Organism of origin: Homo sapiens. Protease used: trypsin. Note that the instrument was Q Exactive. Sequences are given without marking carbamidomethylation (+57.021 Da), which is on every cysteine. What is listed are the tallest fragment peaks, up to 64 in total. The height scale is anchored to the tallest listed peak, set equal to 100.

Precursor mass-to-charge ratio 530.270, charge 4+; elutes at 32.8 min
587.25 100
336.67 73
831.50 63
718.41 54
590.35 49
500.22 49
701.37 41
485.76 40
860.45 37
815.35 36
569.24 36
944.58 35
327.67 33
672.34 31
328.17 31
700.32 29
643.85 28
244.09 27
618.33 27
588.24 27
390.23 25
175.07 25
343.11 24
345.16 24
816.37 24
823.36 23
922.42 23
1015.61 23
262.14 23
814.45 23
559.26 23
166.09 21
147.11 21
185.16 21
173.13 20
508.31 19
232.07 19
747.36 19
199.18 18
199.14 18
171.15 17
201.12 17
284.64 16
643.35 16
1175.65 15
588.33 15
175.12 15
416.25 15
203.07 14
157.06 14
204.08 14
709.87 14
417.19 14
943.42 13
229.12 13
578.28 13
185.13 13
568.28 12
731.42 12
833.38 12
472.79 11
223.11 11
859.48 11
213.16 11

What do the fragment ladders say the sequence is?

A precursor at m/z 530.270 with charge 4+ means a neutral mass of 2117.051 Da.

Reading from the C-terminal end, the y series starts at water plus a proton (19.018):
y1 147.11: +128.09 = K
y2 262.14: +115.03 = D
y3 390.23: +128.09 = K
y5 590.35: +200.12 = perhaps L/I + S, or T + V (order unknown)
y6 718.41: +128.06 = Q
y7 831.50: +113.09 = L/I
y8 944.58: +113.08 = L/I
y9 1015.61: +71.03 = A
y10 1175.65: +160.04 = C(+57.02)
Step from the final y ion to the whole peptide (MH+): 942.41 = residues left unassigned

With a proton (1.007) as the starting point, the b ladder from the N-terminus reads:
b? 328.17: +327.16 = residues left unassigned
b? 500.22: +172.05 = perhaps D + G (order unknown)
b? 587.25: +87.03 = S
b? 700.32: +113.07 = L/I
b? 815.35: +115.03 = D
b? 943.42: +128.07 = Q

That gives [327.16 Da][172.05 Da]SLDQCALLQ[200.12 Da]KDK; these steps do not settle the rest. Each L may be isoleucine.

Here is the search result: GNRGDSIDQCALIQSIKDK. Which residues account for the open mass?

- GNR: calculated 327.166, observed 327.16
- GD: calculated 172.048, observed 172.05
- SI: calculated 200.116, observed 200.12
Peptide mass: 2117.054 Da (calculated).

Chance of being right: 99%
Explained peaks: [(147.11, "y(1) +K"), (262.14, "y(2) +D"), (390.23, "y(3) +K"), (590.35, "y(5) +SI"), (718.41, "y(6) +Q"), (831.50, "y(7) +I"), (416.25, "y(7)++"), (944.58, "y(8) +L"), (472.79, "y(8)++"), (1015.61, "y(9) +A"), (508.31, "y(9)++"), (1175.65, "y(10) +C"), (588.33, "y(10)++"), (709.87, "y(12)++ +DQ"), (328.17, "b(3) +GNR"), (500.22, "b(5) +GD"), (587.25, "b(6) +S"), (700.32, "b(7) +I"), (815.35, "b(8) +D"), (943.42, "b(9) +Q"), (701.37, "y(6)-NH3"), (643.35, "y(11)-H2O++"), (643.85, "y(11)-NH3++"), (569.24, "b(6)-H2O"), (559.26, "a(6)"), (672.34, "a(7)"), (173.13, "SI-CO internal"), (175.07, "DS-CO internal"), (185.13, "AL internal"), (201.12, "SI internal"), (203.07, "DS internal"), (204.08, "CA-CO internal"), (229.12, "ID internal"), (232.07, "CA internal"), (244.09, "DQ internal"), (345.16, "CAL internal")]